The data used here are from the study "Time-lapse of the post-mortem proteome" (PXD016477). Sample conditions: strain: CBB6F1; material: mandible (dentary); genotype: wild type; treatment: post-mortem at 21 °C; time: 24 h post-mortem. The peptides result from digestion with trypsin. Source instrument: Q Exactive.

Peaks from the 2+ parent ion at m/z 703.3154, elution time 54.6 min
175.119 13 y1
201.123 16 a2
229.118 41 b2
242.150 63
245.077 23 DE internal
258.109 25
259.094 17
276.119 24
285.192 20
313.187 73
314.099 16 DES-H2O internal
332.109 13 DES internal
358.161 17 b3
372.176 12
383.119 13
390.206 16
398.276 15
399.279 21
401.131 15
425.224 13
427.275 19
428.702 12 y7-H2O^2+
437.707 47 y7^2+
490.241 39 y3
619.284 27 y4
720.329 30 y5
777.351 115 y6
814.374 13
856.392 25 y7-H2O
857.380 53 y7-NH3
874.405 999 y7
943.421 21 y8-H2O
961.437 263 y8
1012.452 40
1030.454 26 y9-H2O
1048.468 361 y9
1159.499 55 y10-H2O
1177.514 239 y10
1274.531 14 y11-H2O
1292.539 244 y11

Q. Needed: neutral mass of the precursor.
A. Taking the proton mass 1.00728 off the m/z and then multiplying by 2 gives 1404.616 Da.

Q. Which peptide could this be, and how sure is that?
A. IDESSPGTEWER (0.99)

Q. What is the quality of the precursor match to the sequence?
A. Against the calculated m/z of 703.3151, the error is +0.4 ppm.

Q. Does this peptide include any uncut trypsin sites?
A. Zero.